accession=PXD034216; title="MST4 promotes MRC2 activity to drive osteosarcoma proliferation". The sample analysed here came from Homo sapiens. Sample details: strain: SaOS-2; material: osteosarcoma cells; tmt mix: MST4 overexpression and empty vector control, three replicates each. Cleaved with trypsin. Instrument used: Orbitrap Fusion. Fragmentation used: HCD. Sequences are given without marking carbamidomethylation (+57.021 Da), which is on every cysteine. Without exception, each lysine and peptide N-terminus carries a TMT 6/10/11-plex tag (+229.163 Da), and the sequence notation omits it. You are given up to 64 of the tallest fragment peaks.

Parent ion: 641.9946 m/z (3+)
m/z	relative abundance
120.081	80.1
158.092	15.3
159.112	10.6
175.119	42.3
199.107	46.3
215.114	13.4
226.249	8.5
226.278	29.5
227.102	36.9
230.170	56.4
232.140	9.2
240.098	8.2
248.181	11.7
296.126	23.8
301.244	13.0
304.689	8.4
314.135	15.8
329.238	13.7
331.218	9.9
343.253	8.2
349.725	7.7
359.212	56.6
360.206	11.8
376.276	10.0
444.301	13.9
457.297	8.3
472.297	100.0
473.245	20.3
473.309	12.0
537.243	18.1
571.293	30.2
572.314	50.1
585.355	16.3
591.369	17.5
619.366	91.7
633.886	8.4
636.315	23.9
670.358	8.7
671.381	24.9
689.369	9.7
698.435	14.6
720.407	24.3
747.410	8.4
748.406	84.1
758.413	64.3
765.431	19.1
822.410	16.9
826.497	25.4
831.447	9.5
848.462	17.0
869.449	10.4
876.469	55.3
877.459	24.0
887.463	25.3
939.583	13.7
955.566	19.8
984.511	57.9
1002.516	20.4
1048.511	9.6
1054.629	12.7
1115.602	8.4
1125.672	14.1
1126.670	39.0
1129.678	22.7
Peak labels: y1 = 175.12, y4 = 537.24, y5 = 636.32, y7 = 822.41, y9 = 1048.51, b1 = 359.21, b2 = 472.30, b3 = 619.37, b4 = 748.41, b5 = 876.47, y1-NH3 = 158.09, y4-CH4SO = 473.25, y5-CH4SO = 572.31, y6-CH4SO = 671.38, y7-CH4SO = 758.41, y9-CH4SO = 984.51, a1 = 331.22, a2 = 444.30, a3 = 591.37, a4 = 720.41, internal-PES-H2O = 296.13, internal-PES = 314.14, Imm-F = 120.08, whole tag = 230.17
Candidates, best first: {"EIFEQPESVVNTM[+15.9949]R": "firm, 99%"}
PTMs: oxidation on M13 | Elemental formula: C80[13C]4H135N20[15N]O28S | Error: +0.5 ppm | Share of listed intensity explained: 60% | Bonds covered: 9 of 13 | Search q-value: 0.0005 | Protein: Glutamine--fructose-6-phosphate aminotransferase [isomerizing] 1 (GFPT1, Q06210) | Residues: 346-359 | Measured neutral mass: 1922.962 Da | Stretches of unproven order: P6-E7, S8-V9, N11-M13